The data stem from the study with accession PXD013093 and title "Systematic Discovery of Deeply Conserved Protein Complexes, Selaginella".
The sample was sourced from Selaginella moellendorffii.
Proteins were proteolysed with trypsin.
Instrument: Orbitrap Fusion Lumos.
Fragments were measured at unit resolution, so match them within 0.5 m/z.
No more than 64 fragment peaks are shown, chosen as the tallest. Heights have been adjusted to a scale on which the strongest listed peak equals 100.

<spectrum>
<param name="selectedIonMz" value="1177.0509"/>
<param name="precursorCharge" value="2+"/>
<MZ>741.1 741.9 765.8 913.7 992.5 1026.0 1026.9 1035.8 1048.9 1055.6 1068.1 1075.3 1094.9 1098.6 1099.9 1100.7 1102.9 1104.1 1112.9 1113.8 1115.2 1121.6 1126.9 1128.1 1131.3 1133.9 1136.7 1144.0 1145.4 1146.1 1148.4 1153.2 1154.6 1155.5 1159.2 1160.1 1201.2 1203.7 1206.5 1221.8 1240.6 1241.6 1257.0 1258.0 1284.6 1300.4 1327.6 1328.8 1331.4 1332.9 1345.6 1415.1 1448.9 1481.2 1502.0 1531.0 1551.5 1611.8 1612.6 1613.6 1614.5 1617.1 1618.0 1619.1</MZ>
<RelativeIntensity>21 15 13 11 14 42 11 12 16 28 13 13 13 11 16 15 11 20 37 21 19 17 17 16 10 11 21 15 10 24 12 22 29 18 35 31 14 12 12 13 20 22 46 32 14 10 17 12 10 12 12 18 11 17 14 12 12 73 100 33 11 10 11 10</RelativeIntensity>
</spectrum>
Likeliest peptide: ALEM[Oxidation]EM[Oxidation]DSSAGSSPATAAVLASPK
Confidence in the match: 90%
Modifications: oxidation on M4 and oxidation on M6
Calculated mass: 2352.0825 Da
Mass error: +2.0 ppm
Matched intensity: 27%
Backbone bonds with an ion: 7 of 23
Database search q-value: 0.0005
Measured neutral mass: 2352.087 Da
Residues the ladder does not order: A1-M6, S9-A10, P14-K24
Fragment matches: 1026.0: y11, 1112.9: y12, 1257.0: y14, 1415.1: y16, 1502.0: y17, 1617.1: y18, 1154.6: b11, 1241.6: b12, 1136.7: b11-H2O, 1026.9: y11 isotope, 1113.8: y12 isotope, 1155.5: b11 isotope, 1258.0: y14 isotope, 1618.0: y18 isotope